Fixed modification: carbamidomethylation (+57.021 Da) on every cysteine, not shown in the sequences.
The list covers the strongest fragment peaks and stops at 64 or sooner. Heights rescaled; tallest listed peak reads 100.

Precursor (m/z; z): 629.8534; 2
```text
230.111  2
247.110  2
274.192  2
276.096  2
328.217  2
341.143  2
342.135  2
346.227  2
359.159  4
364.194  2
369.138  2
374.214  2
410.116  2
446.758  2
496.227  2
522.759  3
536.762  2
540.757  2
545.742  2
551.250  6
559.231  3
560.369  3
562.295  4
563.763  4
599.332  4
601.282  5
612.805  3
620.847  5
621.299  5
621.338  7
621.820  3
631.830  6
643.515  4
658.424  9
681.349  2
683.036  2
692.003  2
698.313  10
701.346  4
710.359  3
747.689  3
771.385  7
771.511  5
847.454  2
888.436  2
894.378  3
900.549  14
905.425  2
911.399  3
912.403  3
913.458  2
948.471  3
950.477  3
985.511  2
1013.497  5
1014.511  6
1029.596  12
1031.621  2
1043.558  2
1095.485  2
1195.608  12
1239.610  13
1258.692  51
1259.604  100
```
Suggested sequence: TQEEIVAK[+86.0368]VR
ID confidence: 90%
Formula: C54H95N15O19 | Monoisotopic mass: 1257.6929 Da | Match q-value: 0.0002 | Measured neutral mass: 1257.692 Da | Order taken from the database: T1-Q2, V6-A7, V9-R10
Ion assignments:
1258.692: precursor
900.549: y7
1029.596: y8
658.424: y5
621.338: precursor-NH3 2+
771.385: b7
771.511: y6
601.282: b5
620.847: precursor-H2O 2+
359.159: b3
230.111: b2
342.135: b3-NH3
274.192: y2
985.511: b8
341.143: b3-H2O

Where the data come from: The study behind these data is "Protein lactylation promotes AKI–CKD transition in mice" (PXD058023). organism=Mus musculus. Sample details: material: kidney. Protease: trypsin. Instrument for these spectra: timsTOF Pro. Multiply charged fragments may be listed at their singly charged m/z, since the data were charge-deconvoluted.